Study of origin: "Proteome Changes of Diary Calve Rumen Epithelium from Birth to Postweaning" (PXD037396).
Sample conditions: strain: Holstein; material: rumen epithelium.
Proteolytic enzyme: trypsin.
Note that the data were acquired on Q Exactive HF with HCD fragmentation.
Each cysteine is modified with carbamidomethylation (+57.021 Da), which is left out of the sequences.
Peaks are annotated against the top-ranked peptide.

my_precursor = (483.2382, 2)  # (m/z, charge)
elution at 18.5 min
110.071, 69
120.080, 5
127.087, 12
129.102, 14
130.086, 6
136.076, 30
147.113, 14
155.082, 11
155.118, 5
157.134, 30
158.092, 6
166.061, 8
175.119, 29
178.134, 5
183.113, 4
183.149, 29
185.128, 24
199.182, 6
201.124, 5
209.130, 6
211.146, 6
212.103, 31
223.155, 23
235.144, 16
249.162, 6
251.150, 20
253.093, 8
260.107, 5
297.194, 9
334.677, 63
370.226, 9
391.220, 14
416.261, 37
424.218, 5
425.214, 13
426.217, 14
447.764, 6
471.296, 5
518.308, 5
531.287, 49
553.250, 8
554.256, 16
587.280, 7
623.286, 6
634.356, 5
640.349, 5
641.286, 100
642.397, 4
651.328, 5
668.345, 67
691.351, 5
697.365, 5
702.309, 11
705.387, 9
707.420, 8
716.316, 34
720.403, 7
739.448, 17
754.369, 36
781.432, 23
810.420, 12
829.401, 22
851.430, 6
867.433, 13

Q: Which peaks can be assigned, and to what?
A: y1+ (175.119); y3+ (425.214); y4+ (554.256); y5+ (641.286); y6+ (754.369); y7+ (851.430); y7++ (426.217); b3+ (212.103); y1-NH3+ (158.092); imm Y (136.076)

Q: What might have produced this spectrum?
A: GGPLSESYR
Match probability: 99%